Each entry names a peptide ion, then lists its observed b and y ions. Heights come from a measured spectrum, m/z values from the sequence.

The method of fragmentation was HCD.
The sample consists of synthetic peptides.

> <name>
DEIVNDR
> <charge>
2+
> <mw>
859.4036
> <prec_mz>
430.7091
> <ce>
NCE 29
# m/z intensité attribution
175.119 22 y1
245.077 75 b2
290.146 8 y2
358.161 11 b3
404.189 36 y3
503.257 100 y4
616.341 83 y5

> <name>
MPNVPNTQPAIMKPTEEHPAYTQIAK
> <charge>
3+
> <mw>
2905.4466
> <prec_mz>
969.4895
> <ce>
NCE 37
# m/z intensité attribution
147.113 8 y1
218.150 13 y2
229.101 28 b2
331.234 7 y3
343.143 100 b3
442.212 28 b4
459.293 6 y4
539.265 2 b5
560.340 10 y5
653.308 3 b6
723.404 10 y6
742.873 6 y13++
754.355 2 b7
794.441 4 y7
882.414 10 b8
891.493 42 y8
964.501 2 y17++
1013.027 8 y18++
1028.552 9 y9
1050.504 4 b10
1157.595 4 y10
1163.588 2 b11
1224.588 4 b22++
1233.128 5 y22++
1286.638 3 y11
1387.685 2 y12
1484.738 28 y13
1612.833 4 y14
1743.873 4 y15

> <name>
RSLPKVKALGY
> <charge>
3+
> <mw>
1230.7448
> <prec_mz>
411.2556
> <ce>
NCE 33
# m/z intensité attribution
182.081 63 y1
239.103 31 y2
244.140 16 b2
291.690 3 b5++
341.224 15 b6++
352.187 3 y3
357.224 100 b3
389.745 1 y7++
405.271 7 b7++
423.224 1 y4
438.271 3 y8++
440.790 12 b8++
454.277 4 b4
497.332 11 b9++
525.843 16 b10++
551.319 14 y5
582.372 23 b5
650.387 16 y6
681.441 12 b6
778.482 6 y7
809.536 3 b7
875.535 1 y8
880.573 1 b8